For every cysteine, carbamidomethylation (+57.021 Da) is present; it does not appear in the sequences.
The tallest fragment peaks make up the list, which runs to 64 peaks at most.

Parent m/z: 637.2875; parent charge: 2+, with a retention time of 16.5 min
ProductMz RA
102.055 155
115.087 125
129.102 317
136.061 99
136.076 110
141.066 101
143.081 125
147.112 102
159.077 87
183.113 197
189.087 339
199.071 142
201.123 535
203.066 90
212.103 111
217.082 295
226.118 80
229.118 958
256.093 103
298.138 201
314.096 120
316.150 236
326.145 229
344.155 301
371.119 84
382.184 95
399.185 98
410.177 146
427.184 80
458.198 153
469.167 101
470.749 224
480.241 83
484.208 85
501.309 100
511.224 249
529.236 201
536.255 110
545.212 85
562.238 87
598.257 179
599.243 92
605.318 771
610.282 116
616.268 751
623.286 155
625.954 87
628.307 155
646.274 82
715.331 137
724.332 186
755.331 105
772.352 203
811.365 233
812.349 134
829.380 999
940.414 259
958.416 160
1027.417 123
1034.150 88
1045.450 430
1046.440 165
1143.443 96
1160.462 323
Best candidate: IDSEGGVSANHTS (0.99)
Elemental formula: C50H80N16O23 | Calculated monoisotopic mass: 1272.5582 Da | Backbone bonds with an ion: 10 of 12 | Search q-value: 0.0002 | Source protein: Peroxisomal multifunctional enzyme type 2 (HSD17B4, P51659) | Taxon: Homo sapiens | Precursor neutral mass: 1272.560 Da | Termini: one end was not made by the enzyme | Order not fixed by the main ion series: H11-S13
What each peak is:
- imm. E, 102.055
- int(SA-18), 141.066
- int(SA), 159.077
- y2-18, 189.087
- int(SE-18), 199.071
- a2, 201.123
- int(DS), 203.066
- int(SE), 217.082
- b2, 229.118
- b3-18, 298.138
- b3, 316.150
- y3-18, 326.145
- y3, 344.155
- int(SANH), 410.177
- b4-18, 427.184
- y4, 458.198
- b5-18, 484.208
- y5-18, 511.224
- y5, 529.236
- y6-18, 598.257
- y6-17, 599.243
- y6, 616.268
- y7, 715.331
- y8-17, 755.331
- y8, 772.352
- y9-18, 811.365
- y9-17, 812.349
- y9, 829.380
- y10-18, 940.414
- y10, 958.416
- y11, 1045.450
- y12-17, 1143.443
- y12, 1160.462

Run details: The analysed material came from Homo sapiens. Sample details: material: brain; extract: sarkosyl-insoluble fraction; method: label-free LC-MS/MS, Q Exactive Plus. Protease: trypsin. Peptide fragmentation: HCD.